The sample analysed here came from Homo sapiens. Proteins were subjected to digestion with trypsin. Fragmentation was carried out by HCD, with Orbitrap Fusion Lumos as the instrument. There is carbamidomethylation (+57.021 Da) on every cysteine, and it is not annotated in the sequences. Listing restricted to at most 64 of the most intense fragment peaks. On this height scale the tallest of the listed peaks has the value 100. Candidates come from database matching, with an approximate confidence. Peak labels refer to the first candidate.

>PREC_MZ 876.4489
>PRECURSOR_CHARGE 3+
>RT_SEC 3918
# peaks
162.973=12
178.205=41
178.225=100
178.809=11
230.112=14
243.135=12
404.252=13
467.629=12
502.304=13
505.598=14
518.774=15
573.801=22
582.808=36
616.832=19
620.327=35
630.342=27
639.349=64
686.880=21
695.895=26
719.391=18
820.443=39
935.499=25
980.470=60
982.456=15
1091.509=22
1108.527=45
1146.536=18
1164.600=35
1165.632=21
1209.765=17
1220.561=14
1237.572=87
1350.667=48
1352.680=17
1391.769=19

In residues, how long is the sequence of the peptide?
Its length is 22 residues.

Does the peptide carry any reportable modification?
Yes, as follows: a diglycine remnant of ubiquitin on K4.

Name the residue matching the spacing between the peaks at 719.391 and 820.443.
They sit 101.052 apart, and that matches threonine (T) (residue mass 101.048).

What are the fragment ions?
y4+ = 404.252; y6+ = 620.327; y7+ = 719.391; y8+ = 820.443; y9+ = 980.470; y10+ = 1108.527; y11+ = 1237.572; y12+ = 1350.667; b7+ = 935.499; b8++ = 518.774; b9+ = 1164.600; b9++ = 582.808; b10++ = 639.349; b11++ = 695.895; y10-NH3+ = 1091.509; y11-NH3+ = 1220.561; b9-H2O++ = 573.801; b10-H2O++ = 630.342; b11-H2O++ = 686.880; internal-TQ = 230.112; internal-EL = 243.135

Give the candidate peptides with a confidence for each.
* ALHK(gg)ELETQLLEQCTVDTSVAK: confident